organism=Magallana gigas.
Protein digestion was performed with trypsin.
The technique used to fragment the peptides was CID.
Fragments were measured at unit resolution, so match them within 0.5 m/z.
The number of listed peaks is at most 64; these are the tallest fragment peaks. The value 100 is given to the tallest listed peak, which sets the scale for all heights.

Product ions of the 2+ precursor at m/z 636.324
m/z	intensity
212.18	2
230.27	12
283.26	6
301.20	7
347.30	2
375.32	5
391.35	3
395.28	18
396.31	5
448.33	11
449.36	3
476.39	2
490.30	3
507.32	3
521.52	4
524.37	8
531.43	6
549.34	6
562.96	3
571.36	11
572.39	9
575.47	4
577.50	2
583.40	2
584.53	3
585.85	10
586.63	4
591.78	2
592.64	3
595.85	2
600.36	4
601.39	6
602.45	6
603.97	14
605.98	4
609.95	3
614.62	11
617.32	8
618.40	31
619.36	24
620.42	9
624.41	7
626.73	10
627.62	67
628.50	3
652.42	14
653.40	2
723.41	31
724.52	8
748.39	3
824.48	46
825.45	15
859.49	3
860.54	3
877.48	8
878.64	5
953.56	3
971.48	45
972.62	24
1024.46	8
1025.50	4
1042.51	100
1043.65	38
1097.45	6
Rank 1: TKAFTAQEGYR 0.99
Calculated monoisotopic mass: 1270.6306 Da | Share of listed intensity explained: 73% | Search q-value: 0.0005 | Neutral mass: 1270.633 Da
Annotation:
212.18	2	b2-H2O
230.27	12	b2
283.26	6	b3-H2O
301.20	7	b3
347.30	2	?
375.32	5	?
391.35	3	?
395.28	18	y3
396.31	5	y3 isotope
448.33	11	b4
449.36	3	b4 isotope
476.39	2	?
490.30	3	?
507.32	3	y4-NH3
521.52	4	?
524.37	8	y4
531.43	6	b5-H2O
549.34	6	b5
562.96	3	?
571.36	11	?
572.39	9	?
575.47	4	?
577.50	2	?
583.40	2	?
584.53	3	?
585.85	10	y10++
586.63	4	?
591.78	2	?
592.64	3	?
595.85	2	?
600.36	4	?
601.39	6	?
602.45	6	b6-H2O
603.97	14	?
605.98	4	?
609.95	3	?
614.62	11	?
617.32	8	?
618.40	31	?
619.36	24	?
620.42	9	b6
624.41	7	?
626.73	10	?
627.62	67	precursor-H2O++
628.50	3	?
652.42	14	y5
653.40	2	y5 isotope
723.41	31	y6
724.52	8	y6 isotope
748.39	3	b7
824.48	46	y7
825.45	15	y7 isotope
859.49	3	b8-H2O
860.54	3	b8-NH3
877.48	8	b8
878.64	5	b8 isotope
953.56	3	y8-H2O
971.48	45	y8
972.62	24	y8 isotope
1024.46	8	y9-H2O
1025.50	4	?
1042.51	100	y9
1043.65	38	y9 isotope
1097.45	6	?